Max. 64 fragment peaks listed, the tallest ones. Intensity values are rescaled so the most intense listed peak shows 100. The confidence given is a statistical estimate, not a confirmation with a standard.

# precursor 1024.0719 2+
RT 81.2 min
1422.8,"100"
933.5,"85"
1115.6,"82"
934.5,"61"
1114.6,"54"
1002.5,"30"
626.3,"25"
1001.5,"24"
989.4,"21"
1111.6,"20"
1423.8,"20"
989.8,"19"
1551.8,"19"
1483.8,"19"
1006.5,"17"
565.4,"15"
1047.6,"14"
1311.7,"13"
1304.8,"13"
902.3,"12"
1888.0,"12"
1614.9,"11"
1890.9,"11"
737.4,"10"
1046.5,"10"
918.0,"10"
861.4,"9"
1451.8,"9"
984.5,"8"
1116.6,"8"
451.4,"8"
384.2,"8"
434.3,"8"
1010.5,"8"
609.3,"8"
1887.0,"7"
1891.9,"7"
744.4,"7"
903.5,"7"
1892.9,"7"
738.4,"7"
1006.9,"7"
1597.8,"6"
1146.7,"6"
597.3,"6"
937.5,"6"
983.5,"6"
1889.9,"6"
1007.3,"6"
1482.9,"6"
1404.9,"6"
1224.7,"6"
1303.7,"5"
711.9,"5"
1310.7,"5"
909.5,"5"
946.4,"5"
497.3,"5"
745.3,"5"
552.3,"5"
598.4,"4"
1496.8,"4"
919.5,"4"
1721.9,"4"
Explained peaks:
ion	m/z
y1 +K[+304.2071]	451.4
y2 +N	565.4
y4 +GD	737.4
y6 +PV	933.5
y7 +I	1046.5
y10 +GTV	1303.7
b2 +[+304.2071]-EY	597.3
b3 +F	744.4
b5 +GT	902.3
b6 +V	1001.5
b7 +I	1114.6
b9 +PV	1310.7
b11 +GD	1482.9
b6-H2O	983.5
b6-NH3	984.5
b5 13C	903.5
y6 13C	934.5
First choice: [+304.2071]-EYFGTVIPVGDNK[+304.2071] (high)
Mods: a TMTpro tag on the N-terminus and a TMTpro tag on K13; Formula: C82[13C]14H149N17[15N]4O27; Monoisotopic mass: 2046.1283 Da; Intensity explained: 34%; Precursor neutral mass: 2046.129 Da

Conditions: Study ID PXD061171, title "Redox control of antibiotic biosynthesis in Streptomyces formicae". The sample material stems from Streptomyces formicae. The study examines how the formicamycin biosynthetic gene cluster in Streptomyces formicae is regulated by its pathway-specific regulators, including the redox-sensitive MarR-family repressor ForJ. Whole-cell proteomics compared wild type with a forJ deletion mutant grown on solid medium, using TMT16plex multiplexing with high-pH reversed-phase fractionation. Digestion: trypsin. Fragmentation by CID; spectra measured on Orbitrap Eclipse. Fragments were measured at unit resolution, so match them within 0.5 m/z.